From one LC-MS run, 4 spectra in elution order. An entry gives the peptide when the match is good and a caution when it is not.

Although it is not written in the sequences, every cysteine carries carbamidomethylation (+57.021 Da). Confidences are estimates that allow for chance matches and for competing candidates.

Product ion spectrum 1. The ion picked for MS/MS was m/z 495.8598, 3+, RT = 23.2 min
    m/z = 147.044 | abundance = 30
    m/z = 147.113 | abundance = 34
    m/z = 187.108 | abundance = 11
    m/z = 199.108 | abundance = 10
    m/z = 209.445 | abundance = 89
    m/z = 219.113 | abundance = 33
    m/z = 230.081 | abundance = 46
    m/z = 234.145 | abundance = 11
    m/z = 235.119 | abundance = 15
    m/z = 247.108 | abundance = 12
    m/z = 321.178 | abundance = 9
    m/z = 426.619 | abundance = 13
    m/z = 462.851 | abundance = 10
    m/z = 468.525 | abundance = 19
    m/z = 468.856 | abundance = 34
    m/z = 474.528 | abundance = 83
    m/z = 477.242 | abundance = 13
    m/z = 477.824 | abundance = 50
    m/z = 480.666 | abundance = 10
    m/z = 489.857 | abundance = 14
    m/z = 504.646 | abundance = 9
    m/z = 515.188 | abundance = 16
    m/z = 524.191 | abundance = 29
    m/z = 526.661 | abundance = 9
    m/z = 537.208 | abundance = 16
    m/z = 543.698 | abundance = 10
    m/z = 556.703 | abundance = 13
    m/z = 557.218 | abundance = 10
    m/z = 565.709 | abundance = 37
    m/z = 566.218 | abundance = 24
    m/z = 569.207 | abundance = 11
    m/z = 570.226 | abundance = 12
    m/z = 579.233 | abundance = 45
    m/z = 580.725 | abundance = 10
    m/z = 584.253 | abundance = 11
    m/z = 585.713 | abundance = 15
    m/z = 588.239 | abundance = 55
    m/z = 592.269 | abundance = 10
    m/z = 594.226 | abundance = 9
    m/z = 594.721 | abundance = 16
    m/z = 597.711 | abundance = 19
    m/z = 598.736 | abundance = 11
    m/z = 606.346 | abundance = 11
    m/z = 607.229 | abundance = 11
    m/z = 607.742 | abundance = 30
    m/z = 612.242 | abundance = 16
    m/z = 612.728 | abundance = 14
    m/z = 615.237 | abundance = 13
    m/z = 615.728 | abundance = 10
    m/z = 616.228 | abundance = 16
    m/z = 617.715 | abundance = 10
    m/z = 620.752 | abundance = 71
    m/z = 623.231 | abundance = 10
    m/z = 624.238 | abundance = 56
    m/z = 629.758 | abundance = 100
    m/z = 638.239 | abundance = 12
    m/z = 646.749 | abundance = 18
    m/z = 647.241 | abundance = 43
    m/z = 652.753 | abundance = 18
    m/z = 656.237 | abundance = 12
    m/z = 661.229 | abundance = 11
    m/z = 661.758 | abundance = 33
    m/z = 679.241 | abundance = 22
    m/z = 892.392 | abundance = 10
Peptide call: YM[+15.9949]CENQATISSK and a calcium ion in place of two protons (+37.947 Da), position not fixed by the fragments
Match confidence: 90%
Peak annotations:
    m/z = 147.044 | abundance = 30 | id = ?
    m/z = 147.113 | abundance = 34 | id = y1
    m/z = 187.108 | abundance = 11 | id = ?
    m/z = 199.108 | abundance = 10 | id = ?
    m/z = 209.445 | abundance = 89 | id = ?
    m/z = 219.113 | abundance = 33 | id = ?
    m/z = 230.081 | abundance = 46 | id = ?
    m/z = 234.145 | abundance = 11 | id = y2
    m/z = 235.119 | abundance = 15 | id = ?
    m/z = 247.108 | abundance = 12 | id = b2-CH4SO
    m/z = 321.178 | abundance = 9 | id = y3
    m/z = 426.619 | abundance = 13 | id = ?
    m/z = 462.851 | abundance = 10 | id = ?
    m/z = 468.525 | abundance = 19 | id = ?
    m/z = 468.856 | abundance = 34 | id = ?
    m/z = 474.528 | abundance = 83 | id = precursor-CH4SO^3
    m/z = 477.242 | abundance = 13 | id = ?
    m/z = 477.824 | abundance = 50 | id = ?
    m/z = 480.666 | abundance = 10 | id = ?
    m/z = 489.857 | abundance = 14 | id = precursor-H2O^3
    m/z = 504.646 | abundance = 9 | id = ?
    m/z = 515.188 | abundance = 16 | id = ?
    m/z = 524.191 | abundance = 29 | id = ?
    m/z = 526.661 | abundance = 9 | id = ?
    m/z = 537.208 | abundance = 16 | id = ?
    m/z = 543.698 | abundance = 10 | id = ?
    m/z = 556.703 | abundance = 13 | id = ?
    m/z = 557.218 | abundance = 10 | id = ?
    m/z = 565.709 | abundance = 37 | id = ?
    m/z = 566.218 | abundance = 24 | id = ?
    m/z = 569.207 | abundance = 11 | id = ?
    m/z = 570.226 | abundance = 12 | id = ?
    m/z = 579.233 | abundance = 45 | id = y10-H2O^2
    m/z = 580.725 | abundance = 10 | id = ?
    m/z = 584.253 | abundance = 11 | id = ?
    m/z = 585.713 | abundance = 15 | id = ?
    m/z = 588.239 | abundance = 55 | id = y10^2
    m/z = 592.269 | abundance = 10 | id = ?
    m/z = 594.226 | abundance = 9 | id = ?
    m/z = 594.721 | abundance = 16 | id = ?
    m/z = 597.711 | abundance = 19 | id = ?
    m/z = 598.736 | abundance = 11 | id = ?
    m/z = 606.346 | abundance = 11 | id = y6
    m/z = 607.229 | abundance = 11 | id = ?
    m/z = 607.742 | abundance = 30 | id = ?
    m/z = 612.242 | abundance = 16 | id = ?
    m/z = 612.728 | abundance = 14 | id = ?
    m/z = 615.237 | abundance = 13 | id = ?
    m/z = 615.728 | abundance = 10 | id = ?
    m/z = 616.228 | abundance = 16 | id = ?
    m/z = 617.715 | abundance = 10 | id = ?
    m/z = 620.752 | abundance = 71 | id = ?
    m/z = 623.231 | abundance = 10 | id = ?
    m/z = 624.238 | abundance = 56 | id = ?
    m/z = 629.758 | abundance = 100 | id = y11-CH4SO^2
    m/z = 638.239 | abundance = 12 | id = ?
    m/z = 646.749 | abundance = 18 | id = ?
    m/z = 647.241 | abundance = 43 | id = ?
    m/z = 652.753 | abundance = 18 | id = y11-H2O^2
    m/z = 656.237 | abundance = 12 | id = ?
    m/z = 661.229 | abundance = 11 | id = ?
    m/z = 661.758 | abundance = 33 | id = y11^2
    m/z = 679.241 | abundance = 22 | id = ?
    m/z = 892.392 | abundance = 10 | id = ?

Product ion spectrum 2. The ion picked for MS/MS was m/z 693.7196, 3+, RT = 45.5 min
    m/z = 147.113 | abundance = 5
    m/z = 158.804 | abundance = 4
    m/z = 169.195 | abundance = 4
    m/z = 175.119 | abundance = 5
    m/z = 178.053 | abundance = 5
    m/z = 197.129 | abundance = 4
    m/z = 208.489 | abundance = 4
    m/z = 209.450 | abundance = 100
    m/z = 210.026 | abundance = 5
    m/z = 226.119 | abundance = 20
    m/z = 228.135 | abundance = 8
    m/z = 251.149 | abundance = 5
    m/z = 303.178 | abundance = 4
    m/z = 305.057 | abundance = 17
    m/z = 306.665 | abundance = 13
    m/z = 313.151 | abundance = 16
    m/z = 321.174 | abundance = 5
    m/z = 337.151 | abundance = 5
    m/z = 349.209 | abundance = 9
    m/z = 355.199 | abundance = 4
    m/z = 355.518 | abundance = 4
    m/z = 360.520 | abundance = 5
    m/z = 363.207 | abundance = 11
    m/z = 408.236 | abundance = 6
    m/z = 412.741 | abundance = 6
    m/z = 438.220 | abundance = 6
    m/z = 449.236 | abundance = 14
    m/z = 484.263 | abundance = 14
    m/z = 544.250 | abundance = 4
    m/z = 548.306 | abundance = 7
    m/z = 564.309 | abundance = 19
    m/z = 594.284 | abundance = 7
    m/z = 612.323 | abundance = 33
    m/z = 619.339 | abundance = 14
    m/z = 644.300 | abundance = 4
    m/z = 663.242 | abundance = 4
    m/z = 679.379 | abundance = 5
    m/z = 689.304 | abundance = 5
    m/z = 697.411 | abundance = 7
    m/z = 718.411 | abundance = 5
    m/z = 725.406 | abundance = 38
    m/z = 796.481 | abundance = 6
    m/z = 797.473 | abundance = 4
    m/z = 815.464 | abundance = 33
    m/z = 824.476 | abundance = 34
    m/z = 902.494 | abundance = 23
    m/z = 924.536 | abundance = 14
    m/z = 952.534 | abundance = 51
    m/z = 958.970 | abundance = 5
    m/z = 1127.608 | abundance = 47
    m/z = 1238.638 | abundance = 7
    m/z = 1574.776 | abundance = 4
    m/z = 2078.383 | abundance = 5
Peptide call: RQAQQIVQPQSPVAVSQSK
Match confidence: 99%
Peak annotations:
    m/z = 147.113 | abundance = 5 | id = y1
    m/z = 158.804 | abundance = 4 | id = ?
    m/z = 169.195 | abundance = 4 | id = ?
    m/z = 175.119 | abundance = 5 | id = ?
    m/z = 178.053 | abundance = 5 | id = ?
    m/z = 197.129 | abundance = 4 | id = internal PV
    m/z = 208.489 | abundance = 4 | id = ?
    m/z = 209.450 | abundance = 100 | id = ?
    m/z = 210.026 | abundance = 5 | id = ?
    m/z = 226.119 | abundance = 20 | id = internal QP
    m/z = 228.135 | abundance = 8 | id = internal VQ
    m/z = 251.149 | abundance = 5 | id = ?
    m/z = 303.178 | abundance = 4 | id = ?
    m/z = 305.057 | abundance = 17 | id = ?
    m/z = 306.665 | abundance = 13 | id = b5^2
    m/z = 313.151 | abundance = 16 | id = internal PQS
    m/z = 321.174 | abundance = 5 | id = ?
    m/z = 337.151 | abundance = 5 | id = ?
    m/z = 349.209 | abundance = 9 | id = ?
    m/z = 355.199 | abundance = 4 | id = internal SPVA
    m/z = 355.518 | abundance = 4 | id = ?
    m/z = 360.520 | abundance = 5 | id = ?
    m/z = 363.207 | abundance = 11 | id = b6^2
    m/z = 408.236 | abundance = 6 | id = y8^2
    m/z = 412.741 | abundance = 6 | id = b7^2
    m/z = 438.220 | abundance = 6 | id = ?
    m/z = 449.236 | abundance = 14 | id = y4
    m/z = 484.263 | abundance = 14 | id = b4
    m/z = 544.250 | abundance = 4 | id = ?
    m/z = 548.306 | abundance = 7 | id = y5
    m/z = 564.309 | abundance = 19 | id = y11^2
    m/z = 594.284 | abundance = 7 | id = ?
    m/z = 612.323 | abundance = 33 | id = b5
    m/z = 619.339 | abundance = 14 | id = y6
    m/z = 644.300 | abundance = 4 | id = ?
    m/z = 663.242 | abundance = 4 | id = ?
    m/z = 679.379 | abundance = 5 | id = ?
    m/z = 689.304 | abundance = 5 | id = ?
    m/z = 697.411 | abundance = 7 | id = a6
    m/z = 718.411 | abundance = 5 | id = y7
    m/z = 725.406 | abundance = 38 | id = b6
    m/z = 796.481 | abundance = 6 | id = a7
    m/z = 797.473 | abundance = 4 | id = ?
    m/z = 815.464 | abundance = 33 | id = y8
    m/z = 824.476 | abundance = 34 | id = b7
    m/z = 902.494 | abundance = 23 | id = y9
    m/z = 924.536 | abundance = 14 | id = a8
    m/z = 952.534 | abundance = 51 | id = b8
    m/z = 958.970 | abundance = 5 | id = ?
    m/z = 1127.608 | abundance = 47 | id = y11
    m/z = 1238.638 | abundance = 7 | id = y12-NH3
    m/z = 1574.776 | abundance = 4 | id = ?
    m/z = 2078.383 | abundance = 5 | id = ?

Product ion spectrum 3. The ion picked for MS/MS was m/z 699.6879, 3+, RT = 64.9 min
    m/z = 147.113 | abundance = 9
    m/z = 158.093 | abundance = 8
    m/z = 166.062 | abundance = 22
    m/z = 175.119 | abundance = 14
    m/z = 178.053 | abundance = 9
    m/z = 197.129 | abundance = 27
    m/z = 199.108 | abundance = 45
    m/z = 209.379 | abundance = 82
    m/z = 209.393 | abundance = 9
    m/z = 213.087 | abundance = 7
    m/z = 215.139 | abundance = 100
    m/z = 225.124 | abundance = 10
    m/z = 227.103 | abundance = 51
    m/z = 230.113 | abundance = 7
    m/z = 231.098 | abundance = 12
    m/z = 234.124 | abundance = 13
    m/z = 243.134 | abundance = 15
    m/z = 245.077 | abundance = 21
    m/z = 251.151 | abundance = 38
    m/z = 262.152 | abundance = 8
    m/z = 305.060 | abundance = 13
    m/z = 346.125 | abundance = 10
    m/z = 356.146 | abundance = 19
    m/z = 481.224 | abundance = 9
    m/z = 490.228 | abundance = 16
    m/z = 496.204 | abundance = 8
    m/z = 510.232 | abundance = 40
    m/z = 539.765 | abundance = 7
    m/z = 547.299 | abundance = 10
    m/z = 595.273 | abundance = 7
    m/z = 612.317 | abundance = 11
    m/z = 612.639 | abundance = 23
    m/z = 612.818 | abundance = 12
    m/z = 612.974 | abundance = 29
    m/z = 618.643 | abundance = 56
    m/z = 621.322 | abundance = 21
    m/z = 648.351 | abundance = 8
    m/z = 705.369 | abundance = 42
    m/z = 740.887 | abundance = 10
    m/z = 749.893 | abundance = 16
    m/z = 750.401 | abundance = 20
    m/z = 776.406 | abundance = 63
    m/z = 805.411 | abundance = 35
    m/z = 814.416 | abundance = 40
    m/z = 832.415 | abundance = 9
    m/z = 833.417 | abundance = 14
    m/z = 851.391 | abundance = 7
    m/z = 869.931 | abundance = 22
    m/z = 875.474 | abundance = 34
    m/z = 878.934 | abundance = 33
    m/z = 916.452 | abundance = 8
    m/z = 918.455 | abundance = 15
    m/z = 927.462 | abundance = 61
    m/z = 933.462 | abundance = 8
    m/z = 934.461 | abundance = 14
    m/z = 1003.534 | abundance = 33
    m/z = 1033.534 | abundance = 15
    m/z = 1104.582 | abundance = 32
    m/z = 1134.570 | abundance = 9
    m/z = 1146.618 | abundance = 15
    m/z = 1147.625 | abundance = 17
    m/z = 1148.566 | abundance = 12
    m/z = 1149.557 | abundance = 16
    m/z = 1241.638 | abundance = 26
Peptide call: ELPEEGTVHTQVAGTWVSR as its M+1 isotope
Match confidence: 99%
Peak annotations:
    m/z = 147.113 | abundance = 9 | id = ?
    m/z = 158.093 | abundance = 8 | id = y1-NH3
    m/z = 166.062 | abundance = 22 | id = ?
    m/z = 175.119 | abundance = 14 | id = y1
    m/z = 178.053 | abundance = 9 | id = ?
    m/z = 197.129 | abundance = 27 | id = ?
    m/z = 199.108 | abundance = 45 | id = internal PE-CO
    m/z = 209.379 | abundance = 82 | id = ?
    m/z = 209.393 | abundance = 9 | id = ?
    m/z = 213.087 | abundance = 7 | id = ?
    m/z = 215.139 | abundance = 100 | id = a2
    m/z = 225.124 | abundance = 10 | id = b2-H2O
    m/z = 227.103 | abundance = 51 | id = internal PE
    m/z = 230.113 | abundance = 7 | id = internal TQ
    m/z = 231.098 | abundance = 12 | id = ?
    m/z = 234.124 | abundance = 13 | id = ?
    m/z = 243.134 | abundance = 15 | id = b2
    m/z = 245.077 | abundance = 21 | id = ?
    m/z = 251.151 | abundance = 38 | id = ?
    m/z = 262.152 | abundance = 8 | id = y2
    m/z = 305.060 | abundance = 13 | id = ?
    m/z = 346.125 | abundance = 10 | id = ?
    m/z = 356.146 | abundance = 19 | id = internal PEE
    m/z = 481.224 | abundance = 9 | id = ?
    m/z = 490.228 | abundance = 16 | id = ?
    m/z = 496.204 | abundance = 8 | id = ?
    m/z = 510.232 | abundance = 40 | id = ?
    m/z = 539.765 | abundance = 7 | id = ?
    m/z = 547.299 | abundance = 10 | id = y4
    m/z = 595.273 | abundance = 7 | id = ?
    m/z = 612.317 | abundance = 11 | id = y11-H2O^2
    m/z = 612.639 | abundance = 23 | id = ?
    m/z = 612.818 | abundance = 12 | id = y11-H2O^2 iso1
    m/z = 612.974 | abundance = 29 | id = ?
    m/z = 618.643 | abundance = 56 | id = y17^3
    m/z = 621.322 | abundance = 21 | id = y11^2
    m/z = 648.351 | abundance = 8 | id = y5
    m/z = 705.369 | abundance = 42 | id = y6
    m/z = 740.887 | abundance = 10 | id = y14-H2O^2
    m/z = 749.893 | abundance = 16 | id = y14^2
    m/z = 750.401 | abundance = 20 | id = y14^2 iso1
    m/z = 776.406 | abundance = 63 | id = y7
    m/z = 805.411 | abundance = 35 | id = y15-H2O^2
    m/z = 814.416 | abundance = 40 | id = y15^2
    m/z = 832.415 | abundance = 9 | id = ?
    m/z = 833.417 | abundance = 14 | id = ?
    m/z = 851.391 | abundance = 7 | id = ?
    m/z = 869.931 | abundance = 22 | id = y16-H2O^2
    m/z = 875.474 | abundance = 34 | id = y8
    m/z = 878.934 | abundance = 33 | id = y16^2
    m/z = 916.452 | abundance = 8 | id = ?
    m/z = 918.455 | abundance = 15 | id = y17-H2O^2
    m/z = 927.462 | abundance = 61 | id = y17^2
    m/z = 933.462 | abundance = 8 | id = ?
    m/z = 934.461 | abundance = 14 | id = ?
    m/z = 1003.534 | abundance = 33 | id = y9
    m/z = 1033.534 | abundance = 15 | id = ?
    m/z = 1104.582 | abundance = 32 | id = y10
    m/z = 1134.570 | abundance = 9 | id = ?
    m/z = 1146.618 | abundance = 15 | id = ?
    m/z = 1147.625 | abundance = 17 | id = ?
    m/z = 1148.566 | abundance = 12 | id = ?
    m/z = 1149.557 | abundance = 16 | id = ?
    m/z = 1241.638 | abundance = 26 | id = y11

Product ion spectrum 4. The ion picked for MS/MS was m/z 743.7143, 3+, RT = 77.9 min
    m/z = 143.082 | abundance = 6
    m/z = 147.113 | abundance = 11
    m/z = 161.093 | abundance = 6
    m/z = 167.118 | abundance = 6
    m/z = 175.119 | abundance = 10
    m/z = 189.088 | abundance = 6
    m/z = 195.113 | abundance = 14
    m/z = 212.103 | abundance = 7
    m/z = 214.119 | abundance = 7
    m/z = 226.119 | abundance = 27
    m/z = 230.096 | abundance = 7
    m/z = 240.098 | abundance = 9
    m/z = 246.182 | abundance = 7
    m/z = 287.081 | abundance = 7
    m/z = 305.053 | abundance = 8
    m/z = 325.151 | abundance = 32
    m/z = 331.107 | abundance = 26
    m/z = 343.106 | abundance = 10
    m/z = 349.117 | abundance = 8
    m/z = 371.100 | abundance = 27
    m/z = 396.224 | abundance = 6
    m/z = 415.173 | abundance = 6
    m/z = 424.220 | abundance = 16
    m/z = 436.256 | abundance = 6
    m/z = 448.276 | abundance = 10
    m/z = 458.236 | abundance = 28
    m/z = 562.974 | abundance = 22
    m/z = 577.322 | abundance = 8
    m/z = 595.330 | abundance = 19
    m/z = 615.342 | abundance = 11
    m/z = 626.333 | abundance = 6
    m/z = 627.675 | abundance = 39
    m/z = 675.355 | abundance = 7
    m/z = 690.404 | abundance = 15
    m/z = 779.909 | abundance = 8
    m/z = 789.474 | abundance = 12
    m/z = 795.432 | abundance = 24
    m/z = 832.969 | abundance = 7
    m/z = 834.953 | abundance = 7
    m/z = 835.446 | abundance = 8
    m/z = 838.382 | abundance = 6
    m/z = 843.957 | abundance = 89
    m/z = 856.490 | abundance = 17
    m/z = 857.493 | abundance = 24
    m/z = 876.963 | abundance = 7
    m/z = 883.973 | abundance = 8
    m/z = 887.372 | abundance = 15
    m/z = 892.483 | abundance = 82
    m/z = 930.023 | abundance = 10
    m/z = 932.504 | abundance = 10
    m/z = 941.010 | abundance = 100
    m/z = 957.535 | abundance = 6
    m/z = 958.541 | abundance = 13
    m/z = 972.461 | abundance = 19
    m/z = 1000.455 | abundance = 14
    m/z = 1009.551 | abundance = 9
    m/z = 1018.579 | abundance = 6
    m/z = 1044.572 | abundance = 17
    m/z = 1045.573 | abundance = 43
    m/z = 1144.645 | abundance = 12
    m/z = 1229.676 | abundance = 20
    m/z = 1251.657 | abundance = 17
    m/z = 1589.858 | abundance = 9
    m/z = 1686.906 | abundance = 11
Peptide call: unidentified

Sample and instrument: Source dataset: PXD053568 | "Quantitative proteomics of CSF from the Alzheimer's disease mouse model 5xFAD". Source species: Mus musculus. The study tests how amyloid pathology in the 5xFAD Alzheimer's disease mouse model changes the cerebrospinal fluid proteome, using an improved CSF collection method. CSF from 7-month-old 5xFAD mice and wild-type littermates (n = 5 each) was analysed by label-free LC-MS/MS with both data-dependent and data-independent acquisition. The sample: material: cerebrospinal fluid. Digestion was done with trypsin. Precursors were fragmented using HCD; instrument: Q Exactive HF.